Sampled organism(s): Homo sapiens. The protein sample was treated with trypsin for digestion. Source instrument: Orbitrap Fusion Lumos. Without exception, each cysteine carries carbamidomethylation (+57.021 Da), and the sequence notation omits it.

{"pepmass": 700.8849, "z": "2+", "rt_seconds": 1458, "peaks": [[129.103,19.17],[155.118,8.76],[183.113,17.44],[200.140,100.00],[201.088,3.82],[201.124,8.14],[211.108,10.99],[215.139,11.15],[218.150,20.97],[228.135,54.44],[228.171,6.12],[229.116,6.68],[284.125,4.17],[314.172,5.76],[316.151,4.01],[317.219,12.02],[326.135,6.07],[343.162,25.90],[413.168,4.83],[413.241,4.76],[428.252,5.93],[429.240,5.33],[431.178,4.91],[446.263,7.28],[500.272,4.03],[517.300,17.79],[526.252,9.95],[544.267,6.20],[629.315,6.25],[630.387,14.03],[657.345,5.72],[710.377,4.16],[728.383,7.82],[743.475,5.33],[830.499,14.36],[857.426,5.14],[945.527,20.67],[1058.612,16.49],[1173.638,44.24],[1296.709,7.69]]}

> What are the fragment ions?
- y2, 218.150
- y3, 317.219
- y4, 446.263
- y5, 517.300
- y6, 630.387
- y8, 830.499
- y9, 945.527
- y10, 1058.612
- y11, 1173.638
- b2, 228.135
- b3, 343.162
- y2-17, 201.124
- y4-18, 428.252
- y4-17, 429.240
- y5-17, 500.272
- b2-17, 211.108
- b3-17, 326.135
- a2, 200.140
- int(AE), 201.088
- int(VK), 228.171
- int(IAE), 314.172
- int(LDS), 316.151
- int(IAEV), 413.241
- int(DLDS), 431.178

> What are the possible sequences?
1. NLDLDSIIAEVKA, probability 0.99

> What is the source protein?
Keratin, type II cytoskeletal 75 (KRT75, O95678), residues 313 to 325; number of other genes with the same peptide: 6.

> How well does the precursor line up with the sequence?
Calculation gives m/z 700.8852, hence an error of -0.4 ppm.

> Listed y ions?
y2, y3, y4, y5, y6, y8, y9, y10 and y11.